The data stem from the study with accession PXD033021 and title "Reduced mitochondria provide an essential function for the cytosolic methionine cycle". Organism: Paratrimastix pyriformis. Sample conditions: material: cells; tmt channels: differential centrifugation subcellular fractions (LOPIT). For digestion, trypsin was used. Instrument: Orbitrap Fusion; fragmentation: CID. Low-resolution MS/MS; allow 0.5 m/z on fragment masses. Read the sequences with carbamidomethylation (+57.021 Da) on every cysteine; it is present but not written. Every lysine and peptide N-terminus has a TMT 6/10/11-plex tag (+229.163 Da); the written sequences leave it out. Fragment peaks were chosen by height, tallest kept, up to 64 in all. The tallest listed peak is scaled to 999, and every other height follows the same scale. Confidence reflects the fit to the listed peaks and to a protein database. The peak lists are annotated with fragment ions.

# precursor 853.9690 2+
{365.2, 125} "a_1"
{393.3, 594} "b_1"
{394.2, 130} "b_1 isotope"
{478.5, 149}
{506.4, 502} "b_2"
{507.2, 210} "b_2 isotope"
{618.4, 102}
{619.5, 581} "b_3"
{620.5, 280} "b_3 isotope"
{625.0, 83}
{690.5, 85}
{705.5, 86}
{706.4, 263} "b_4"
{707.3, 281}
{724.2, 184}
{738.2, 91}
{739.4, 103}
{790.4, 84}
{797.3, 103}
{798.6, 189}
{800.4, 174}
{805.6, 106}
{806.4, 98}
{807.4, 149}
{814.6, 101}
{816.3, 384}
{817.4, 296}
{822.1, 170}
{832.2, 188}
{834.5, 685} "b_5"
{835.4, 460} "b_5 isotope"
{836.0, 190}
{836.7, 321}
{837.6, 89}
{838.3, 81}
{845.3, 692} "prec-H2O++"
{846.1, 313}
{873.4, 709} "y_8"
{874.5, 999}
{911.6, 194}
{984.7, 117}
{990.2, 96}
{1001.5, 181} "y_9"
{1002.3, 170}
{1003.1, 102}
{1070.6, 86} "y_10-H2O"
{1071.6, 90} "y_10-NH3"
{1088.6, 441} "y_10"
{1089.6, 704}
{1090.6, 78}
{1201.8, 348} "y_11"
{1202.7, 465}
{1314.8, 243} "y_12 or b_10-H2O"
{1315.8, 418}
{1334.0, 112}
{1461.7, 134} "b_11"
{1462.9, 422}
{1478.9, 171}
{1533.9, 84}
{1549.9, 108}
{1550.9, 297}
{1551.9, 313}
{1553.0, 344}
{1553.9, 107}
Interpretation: YLLSQPSTNVEAR (confident)
Calculated monoisotopic mass: 1705.9202 Da
Matched intensity: 42%
Backbone bonds with an ion: 6 of 12
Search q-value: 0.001
Source protein: C2 domain-containing protein (PAPYR_5047, A0ABQ8UQL4)
Location: 370-382
Taxon: Paratrimastix pyriformis